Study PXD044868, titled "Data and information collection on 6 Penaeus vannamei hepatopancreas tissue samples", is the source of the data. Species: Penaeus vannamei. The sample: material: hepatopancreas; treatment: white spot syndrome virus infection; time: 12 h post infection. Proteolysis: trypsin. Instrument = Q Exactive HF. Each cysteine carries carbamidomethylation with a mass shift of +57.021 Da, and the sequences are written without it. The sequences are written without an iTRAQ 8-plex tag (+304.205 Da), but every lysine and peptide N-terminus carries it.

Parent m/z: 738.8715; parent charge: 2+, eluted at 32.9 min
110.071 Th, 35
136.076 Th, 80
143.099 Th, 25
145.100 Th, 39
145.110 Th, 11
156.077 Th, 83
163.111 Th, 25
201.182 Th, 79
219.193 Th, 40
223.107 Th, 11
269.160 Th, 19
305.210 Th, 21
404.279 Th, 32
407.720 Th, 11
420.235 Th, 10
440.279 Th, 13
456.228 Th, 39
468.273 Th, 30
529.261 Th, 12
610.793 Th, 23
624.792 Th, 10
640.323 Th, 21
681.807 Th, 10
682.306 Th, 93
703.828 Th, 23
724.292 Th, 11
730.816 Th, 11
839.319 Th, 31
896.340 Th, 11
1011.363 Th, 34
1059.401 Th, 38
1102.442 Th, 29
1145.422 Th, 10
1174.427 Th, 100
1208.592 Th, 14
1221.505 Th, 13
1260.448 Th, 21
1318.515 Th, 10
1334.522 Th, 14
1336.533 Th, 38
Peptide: VANQDNFDLH (0.40)
Neutral mass: 1475.728 Da
Labelled peaks:
110.071 Th, 35 = imm. H
136.076 Th, 80 = ?
143.099 Th, 25 = ?
145.100 Th, 39 = ?
145.110 Th, 11 = ?
156.077 Th, 83 = y1
163.111 Th, 25 = ?
201.182 Th, 79 = ?
219.193 Th, 40 = ?
223.107 Th, 11 = ?
269.160 Th, 19 = y2
305.210 Th, 21 = intact tag
404.279 Th, 32 = b1
407.720 Th, 11 = ?
420.235 Th, 10 = ?
440.279 Th, 13 = ?
456.228 Th, 39 = ?
468.273 Th, 30 = ?
529.261 Th, 12 = ?
610.793 Th, 23 = ?
624.792 Th, 10 = ?
640.323 Th, 21 = ?
681.807 Th, 10 = ?
682.306 Th, 93 = ?
703.828 Th, 23 = ?
724.292 Th, 11 = ?
730.816 Th, 11 = ?
839.319 Th, 31 = ?
896.340 Th, 11 = ?
1011.363 Th, 34 = ?
1059.401 Th, 38 = ?
1102.442 Th, 29 = ?
1145.422 Th, 10 = ?
1174.427 Th, 100 = ?
1208.592 Th, 14 = b8
1221.505 Th, 13 = ?
1260.448 Th, 21 = ?
1318.515 Th, 10 = ?
1334.522 Th, 14 = ?
1336.533 Th, 38 = ?